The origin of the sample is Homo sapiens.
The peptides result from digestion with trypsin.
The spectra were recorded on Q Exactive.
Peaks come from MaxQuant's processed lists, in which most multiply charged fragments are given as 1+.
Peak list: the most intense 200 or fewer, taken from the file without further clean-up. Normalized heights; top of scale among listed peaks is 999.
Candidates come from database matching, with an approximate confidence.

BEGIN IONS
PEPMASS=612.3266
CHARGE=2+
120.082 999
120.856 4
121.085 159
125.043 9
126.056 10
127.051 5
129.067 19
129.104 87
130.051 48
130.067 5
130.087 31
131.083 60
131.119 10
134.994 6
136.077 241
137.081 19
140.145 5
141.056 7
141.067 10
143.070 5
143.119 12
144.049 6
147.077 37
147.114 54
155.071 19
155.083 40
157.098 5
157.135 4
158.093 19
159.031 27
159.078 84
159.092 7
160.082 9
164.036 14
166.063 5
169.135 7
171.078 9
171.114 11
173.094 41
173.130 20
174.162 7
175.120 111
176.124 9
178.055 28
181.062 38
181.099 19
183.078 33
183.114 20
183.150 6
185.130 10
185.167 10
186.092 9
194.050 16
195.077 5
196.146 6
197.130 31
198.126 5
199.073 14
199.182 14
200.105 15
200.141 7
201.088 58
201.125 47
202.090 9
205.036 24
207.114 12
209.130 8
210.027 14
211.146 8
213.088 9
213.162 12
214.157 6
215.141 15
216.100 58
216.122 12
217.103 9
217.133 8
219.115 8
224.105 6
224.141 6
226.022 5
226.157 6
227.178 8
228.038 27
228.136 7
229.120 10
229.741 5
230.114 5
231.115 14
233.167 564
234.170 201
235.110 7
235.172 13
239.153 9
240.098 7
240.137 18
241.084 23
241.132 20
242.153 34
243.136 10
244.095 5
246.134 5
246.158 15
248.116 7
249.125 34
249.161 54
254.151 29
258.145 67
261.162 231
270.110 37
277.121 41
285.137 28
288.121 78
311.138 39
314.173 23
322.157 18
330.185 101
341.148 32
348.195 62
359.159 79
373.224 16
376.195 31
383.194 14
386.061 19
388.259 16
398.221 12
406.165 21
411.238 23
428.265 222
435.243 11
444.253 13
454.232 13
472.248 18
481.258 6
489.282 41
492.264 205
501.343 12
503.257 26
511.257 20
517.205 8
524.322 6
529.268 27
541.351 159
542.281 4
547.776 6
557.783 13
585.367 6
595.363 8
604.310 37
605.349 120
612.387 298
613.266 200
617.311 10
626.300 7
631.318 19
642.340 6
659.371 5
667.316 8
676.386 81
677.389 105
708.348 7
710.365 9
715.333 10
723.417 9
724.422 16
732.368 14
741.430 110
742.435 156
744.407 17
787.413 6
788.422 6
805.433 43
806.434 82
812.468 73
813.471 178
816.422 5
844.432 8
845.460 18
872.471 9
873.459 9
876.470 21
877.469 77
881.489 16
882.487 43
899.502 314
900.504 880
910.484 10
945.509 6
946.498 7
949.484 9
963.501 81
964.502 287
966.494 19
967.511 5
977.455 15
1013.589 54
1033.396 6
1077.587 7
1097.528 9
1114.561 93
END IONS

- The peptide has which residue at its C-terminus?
  Arginine, written R.

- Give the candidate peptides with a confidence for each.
  FLSAEAIGIM[Oxidation]R (prob. 0.99)

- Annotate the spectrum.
  m/z 175.120: y1
m/z 322.157: y2
m/z 435.243: y3
m/z 492.264: y4
m/z 605.349: y5
m/z 676.386: y6
m/z 805.433: y7
m/z 876.470: y8
m/z 963.501: y9
m/z 261.162: b2
m/z 348.195: b3
m/z 158.093: y1-NH3
m/z 428.265: y4-CH4SO
m/z 541.351: y5-CH4SO
m/z 612.387: y6-CH4SO
m/z 741.430: y7-CH4SO
m/z 787.413: y7-H2O
m/z 812.468: y8-CH4SO
m/z 899.502: y9-CH4SO
m/z 330.185: b3-H2O
m/z 233.167: a2
m/z 242.153: int. AIG
m/z 270.110: int. SAE-H2O
m/z 288.121: int. SAE
m/z 314.173: int. EAI
m/z 359.159: int. SAEA
m/z 120.082: immonium F
m/z 121.085: immonium F isotope
m/z 176.124: y1 isotope
m/z 234.170: a2 isotope
m/z 235.172: a2 2nd isotope
m/z 788.422: y7-H2O isotope

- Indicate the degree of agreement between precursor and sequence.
  The theoretical value, m/z 612.3263, yields a relative error of +0.5 ppm.

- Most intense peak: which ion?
  Peak m/z 120.082 -> immonium F: the immonium ion of phenylalanine.